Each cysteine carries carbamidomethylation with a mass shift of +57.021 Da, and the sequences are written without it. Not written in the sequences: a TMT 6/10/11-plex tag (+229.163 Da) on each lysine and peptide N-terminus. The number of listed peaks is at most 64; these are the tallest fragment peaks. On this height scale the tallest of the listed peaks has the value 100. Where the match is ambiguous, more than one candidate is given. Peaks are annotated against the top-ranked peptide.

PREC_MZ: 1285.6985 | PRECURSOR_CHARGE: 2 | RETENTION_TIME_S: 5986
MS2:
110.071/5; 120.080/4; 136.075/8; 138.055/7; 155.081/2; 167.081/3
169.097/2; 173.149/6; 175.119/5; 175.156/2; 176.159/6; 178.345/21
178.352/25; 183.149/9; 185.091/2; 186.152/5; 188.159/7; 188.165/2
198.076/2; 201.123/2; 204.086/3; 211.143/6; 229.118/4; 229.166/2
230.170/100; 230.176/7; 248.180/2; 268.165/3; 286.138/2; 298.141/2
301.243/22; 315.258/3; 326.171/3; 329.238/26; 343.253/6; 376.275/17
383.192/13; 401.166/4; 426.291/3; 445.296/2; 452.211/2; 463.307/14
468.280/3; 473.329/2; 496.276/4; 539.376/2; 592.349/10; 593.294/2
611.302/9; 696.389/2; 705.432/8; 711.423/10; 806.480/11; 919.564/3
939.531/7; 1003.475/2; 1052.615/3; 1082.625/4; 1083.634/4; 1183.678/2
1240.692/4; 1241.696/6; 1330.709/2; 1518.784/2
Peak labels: 136.075 Imm-Y | 230.170 tag ion | 268.165 internal PLG | 286.138 internal LGD | 301.243 a1 | 329.238 b1 | 376.275 y1 | 383.192 internal PLGD | 401.166 internal GDLD | 426.291 b2 | 445.296 y2-H2O | 463.307 y2 | 496.276 internal PLGDL | 539.376 b3 | 592.349 y3 | 611.302 internal PLGDLD | 705.432 y4 | 711.423 b5 | 806.480 y5 | 919.564 y6 | 939.531 b7 | 1052.615 b8 | 1082.625 y7 | 1083.634 y7 13C | 1183.678 y8 | 1240.692 y9 | 1241.696 y9 13C | 1330.709 b10 | 1518.784 y11
Plausible peptides: {"VPLGDLDLYDGTYITLESK": "confident, 99%"}
Modifications: only the fixed ones
Formula: C112[13C]8H190N22[15N]2O37
Calculated monoisotopic mass: 2569.3933 Da
Precursor error: -4.2 ppm
Intensity explained: 64%
Bond coverage: 15 of 18
Precursor neutral mass: 2569.382 Da

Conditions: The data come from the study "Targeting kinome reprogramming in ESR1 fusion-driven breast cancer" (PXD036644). The study covers Homo sapiens and Mus musculus. Sample details: material: patient-derived xenograft tumor; clinical group: ER-positive breast cancer; fraction: 05. Proteolysis was carried out with trypsin. Instrument and fragmentation method: LTQ Orbitrap, HCD.